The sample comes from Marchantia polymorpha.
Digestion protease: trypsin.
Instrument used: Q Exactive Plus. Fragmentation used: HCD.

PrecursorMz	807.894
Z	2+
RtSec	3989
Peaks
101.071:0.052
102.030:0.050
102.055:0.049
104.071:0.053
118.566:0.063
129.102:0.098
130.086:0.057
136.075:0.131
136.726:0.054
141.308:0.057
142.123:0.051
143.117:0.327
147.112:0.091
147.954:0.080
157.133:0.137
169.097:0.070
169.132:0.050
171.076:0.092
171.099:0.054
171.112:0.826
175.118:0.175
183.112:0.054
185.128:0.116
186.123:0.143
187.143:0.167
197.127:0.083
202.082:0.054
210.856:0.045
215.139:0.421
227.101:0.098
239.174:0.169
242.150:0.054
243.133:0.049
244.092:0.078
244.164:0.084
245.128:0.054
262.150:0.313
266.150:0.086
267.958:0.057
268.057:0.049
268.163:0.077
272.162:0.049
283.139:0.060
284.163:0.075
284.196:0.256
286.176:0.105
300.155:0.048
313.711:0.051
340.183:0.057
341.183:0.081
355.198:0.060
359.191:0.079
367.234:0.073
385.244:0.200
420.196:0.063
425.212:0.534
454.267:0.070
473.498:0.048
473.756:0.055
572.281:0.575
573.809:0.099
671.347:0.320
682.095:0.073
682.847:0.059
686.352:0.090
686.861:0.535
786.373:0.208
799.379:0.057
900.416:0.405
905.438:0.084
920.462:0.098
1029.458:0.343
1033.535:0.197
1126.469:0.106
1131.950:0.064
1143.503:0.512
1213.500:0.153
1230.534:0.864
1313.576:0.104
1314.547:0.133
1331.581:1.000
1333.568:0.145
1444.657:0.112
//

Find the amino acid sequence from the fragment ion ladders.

The uncharged mass of the precursor at m/z 807.894 (2+) is 1613.773 Da.

Stepping through the y ions from the C-terminus, beginning from water plus a proton (19.018):
y1 175.118: +156.100 = R
y2 262.150: +87.032 = S
y3 425.212: +163.062 = Y
y4 572.281: +147.069 = F
y5 671.347: +99.066 = V
y6 786.373: +115.026 = D
y7 900.416: +114.043 = N
y8 1029.458: +129.042 = E
y9 1143.503: +114.045 = N
y10 1230.534: +87.031 = S
y11 1331.581: +101.047 = T
y12 1444.657: +113.076 = L/I
Between the last y ion and the whole peptide (MH+): 170.12 = maybe A + V, or G + L/I; order not shown

b series, N-terminal residue first, counted from a proton (1.007):
b2 171.112: +170.105 = maybe A + V, or G + L/I; order not shown
b3 284.196: +113.084 = L/I
b4 385.244: +101.048 = T

From these steps alone: [170.105 Da]LTSNENDVFYSR. L is written for L/I.

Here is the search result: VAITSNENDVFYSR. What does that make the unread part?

VA accounts for the 170.105 gap (calc. 170.106).
Total: 1613.769 Da calculated, 1613.773 Da from the precursor.

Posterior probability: 99%
Assignments:
  175.118 y1
  262.150 y2
  425.212 y3
  572.281 y4
  671.347 y5
  786.373 y6
  900.416 y7
  1029.458 y8
  1143.503 y9
  1230.534 y10
  1331.581 y11
  1444.657 y12
  171.112 b2
  284.196 b3
  385.244 b4
  1126.469 y9-NH3
  1213.500 y10-NH3
  1313.576 y11-H2O
  1314.547 y11-NH3
  367.234 b4-H2O
  454.267 b5-H2O
  143.117 a2
  799.379 prec-NH3++
  157.133 AI-CO internal
  185.128 AI internal
  187.143 IT-CO internal
  197.127 IT-H2O internal
  202.082 SN internal
  215.139 IT internal
  244.092 NE internal
  268.163 AIT-H2O internal
  286.176 AIT internal
  102.055 imm. E
  136.075 imm. Y